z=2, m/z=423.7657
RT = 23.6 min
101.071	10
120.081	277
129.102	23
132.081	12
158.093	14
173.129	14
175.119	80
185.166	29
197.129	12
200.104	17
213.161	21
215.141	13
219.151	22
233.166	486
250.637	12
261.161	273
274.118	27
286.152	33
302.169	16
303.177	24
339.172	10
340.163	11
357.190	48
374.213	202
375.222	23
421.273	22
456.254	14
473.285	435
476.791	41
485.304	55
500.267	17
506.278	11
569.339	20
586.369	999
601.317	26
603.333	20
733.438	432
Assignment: IFLVAQR (0.99)
Chemical formula: C40H67N11O9
Theoretical neutral mass: 845.5123 Da
Mass error: +5.3 ppm
Bond coverage: 6 of 6
Protein: Lon protease (lon, Q72CE6)
Location: 58-64
Annotation: y1 175.119, y2 303.177, y3 374.213, y4 473.285, y5 586.369, y6 733.438, b2 261.161, y1-NH3 158.093, y2-NH3 286.152, y3-NH3 357.190, y4-NH3 456.254, y5-NH3 569.339, a2 233.166, int LV-CO 185.166, int AQ 200.104, int LV 213.161, immonium Q 101.071, immonium F 120.081

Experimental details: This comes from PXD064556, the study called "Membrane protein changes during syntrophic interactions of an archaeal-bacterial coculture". The study's record names Nitratidesulfovibrio vulgaris str. Hildenborough and Methanococcus maripaludis S2. Digestion: trypsin. Mass spectrometer: Orbitrap Exploris 480. Fragmentation method: HCD.